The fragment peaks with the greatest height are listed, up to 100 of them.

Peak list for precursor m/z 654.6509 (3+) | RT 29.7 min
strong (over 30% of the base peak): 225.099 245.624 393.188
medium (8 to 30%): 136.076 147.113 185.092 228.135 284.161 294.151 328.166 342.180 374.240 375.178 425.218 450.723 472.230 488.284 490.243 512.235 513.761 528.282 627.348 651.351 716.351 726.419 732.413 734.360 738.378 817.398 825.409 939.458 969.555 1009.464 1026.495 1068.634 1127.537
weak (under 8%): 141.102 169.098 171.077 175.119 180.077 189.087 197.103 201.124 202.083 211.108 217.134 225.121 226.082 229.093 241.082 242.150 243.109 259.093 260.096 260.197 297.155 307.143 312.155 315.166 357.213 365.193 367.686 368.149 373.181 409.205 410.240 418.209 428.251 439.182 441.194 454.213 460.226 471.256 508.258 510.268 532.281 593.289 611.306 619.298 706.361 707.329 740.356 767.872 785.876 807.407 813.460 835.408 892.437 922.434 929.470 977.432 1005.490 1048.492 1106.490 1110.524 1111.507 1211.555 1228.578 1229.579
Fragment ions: 147.11 y1, 260.20 y2, 374.24 y3, 488.28 y4, 651.35 y5, 738.38 y6, 825.41 y7, 939.46 y8, 1026.50 y9, 1127.54 y10, 1228.58 y11, 225.10 b2, 393.19 b4, 490.24 b5, 245.62 b5 2+, 294.15 b6 2+, 734.36 b7, 367.69 b7 2+, 835.41 b8, 418.21 b8 2+, 357.21 y3-NH3, 471.26 y4-NH3, 807.41 y7-H2O, 922.43 y8-NH3, 1009.46 y9-NH3, 1211.56 y11-NH3, 375.18 b4-H2O, 472.23 b5-H2O, 716.35 b7-H2O, 817.40 b8-H2O, 409.21 b8-H2O 2+, 1005.49 b10-H2O, 197.10 a2, 365.19 a4, 141.10 PA-CO internal, 169.10 PA internal, 171.08 TS-H2O internal, 185.09 SP internal, 189.09 TS internal, 202.08 SN internal, 228.14 NI internal, 229.09 NN internal, 342.18 PPF internal, 510.27 PAPPF internal, 136.08 immonium Y, 1229.58 y11 iso1
Candidate: HSPAPPFTTSNSSYNNIK, probability 99%
Chemical formula: C86H128N24O29 | Intensity explained: 63% | Bond coverage: 15 of 17 | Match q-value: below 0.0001 | Residues whose order the peaks leave open: H1-S2, P3-A4

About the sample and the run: The digesting enzyme was trypsin. MS/MS fragmentation: HCD.